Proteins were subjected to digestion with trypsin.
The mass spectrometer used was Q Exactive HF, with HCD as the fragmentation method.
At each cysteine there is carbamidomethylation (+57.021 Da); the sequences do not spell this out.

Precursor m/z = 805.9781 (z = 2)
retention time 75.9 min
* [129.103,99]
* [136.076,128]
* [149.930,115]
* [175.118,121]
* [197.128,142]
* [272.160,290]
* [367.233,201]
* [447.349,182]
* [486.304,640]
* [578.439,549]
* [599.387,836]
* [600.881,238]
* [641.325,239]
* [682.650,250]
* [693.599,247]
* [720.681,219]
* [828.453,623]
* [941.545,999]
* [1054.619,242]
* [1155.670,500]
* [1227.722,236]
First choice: GLTLATILNDLPITR
Chance of being right: 0.99
Alternative assignments: none close
Theoretical neutral mass: 1609.9403 Da; Mass error: +0.8 ppm; Intensity explained: 63%; Bond coverage: 8 of 14; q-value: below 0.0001; Neutral mass: 1609.942 Da; Order taken from the database: G1-T3, L4-A5, N9-D10, P12-T14
Labelled peaks:
175.118 y1
272.160 b3
367.233 b4-H2O
486.304 y4
599.387 y5
828.453 y7
941.545 y8
1054.619 y9
1155.670 y10